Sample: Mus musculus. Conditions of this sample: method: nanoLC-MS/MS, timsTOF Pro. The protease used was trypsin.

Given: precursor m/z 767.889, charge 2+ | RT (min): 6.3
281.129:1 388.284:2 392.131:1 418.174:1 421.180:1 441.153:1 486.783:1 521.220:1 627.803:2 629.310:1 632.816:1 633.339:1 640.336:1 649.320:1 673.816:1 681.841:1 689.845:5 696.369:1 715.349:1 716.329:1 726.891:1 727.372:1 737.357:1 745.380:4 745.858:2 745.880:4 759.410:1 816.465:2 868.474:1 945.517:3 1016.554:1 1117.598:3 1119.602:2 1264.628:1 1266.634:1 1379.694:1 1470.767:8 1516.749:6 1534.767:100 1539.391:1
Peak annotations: y3 = 388.284; y7 = 816.465; y8 = 945.517; y9 = 1016.554; y10 = 1117.598; y11 = 1264.628; y11^2+ = 632.816; y12^2+ = 689.845; b3 = 418.174; prec = 1534.767
Possible identities: {"[Carbamidomethyl]-VNM[Oxidation]TAEEEGLLKK": "35%", "another sequence or form": "65%"}